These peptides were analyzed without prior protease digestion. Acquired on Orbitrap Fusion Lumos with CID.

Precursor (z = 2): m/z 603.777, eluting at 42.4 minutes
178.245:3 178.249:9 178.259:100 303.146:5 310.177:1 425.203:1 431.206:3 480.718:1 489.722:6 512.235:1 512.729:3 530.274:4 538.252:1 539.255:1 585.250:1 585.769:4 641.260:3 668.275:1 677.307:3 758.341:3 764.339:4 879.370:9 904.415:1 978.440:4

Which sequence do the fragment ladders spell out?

The 2+ precursor ion, m/z 603.777, has neutral mass 1205.539 Da.

y ladder (C-terminus first), start = water + proton (19.018):
y2 303.146: +284.128 = maybe F + H; order not shown
y3 431.206: +128.060 = Q
y4 530.274: +99.068 = V
y5 677.307: +147.033 = M(+15.99)
y6 764.339: +87.032 = S
y7 879.370: +115.031 = D
y8 978.440: +99.070 = V
Subtracting the last y ion from MH+: 228.11 = maybe D + L/I, or E + V, or M + P; order not shown

From these steps alone: {228.11}VDSM[Oxidation]VQ{284.128}.

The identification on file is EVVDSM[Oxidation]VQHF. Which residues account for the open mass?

228.11: EV, 228.111 by calculation
284.128: HF, 284.127 by calculation
Calculated mass 1205.539 Da; observed 1205.539 Da.

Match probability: 99%
Marked peaks:
- y2, 303.146
- y3, 431.206
- y4, 530.274
- y5, 677.307
- y6, 764.339
- y7, 879.370
- y8, 978.440
- y8^2+, 489.722
- y9^2+, 539.255
- b8, 904.415
- y8-18^2+, 480.718
- b3-18, 310.177
- b4-18, 425.203
- b5-18, 512.235
- b7-18, 758.341
- b9-17^2+, 512.729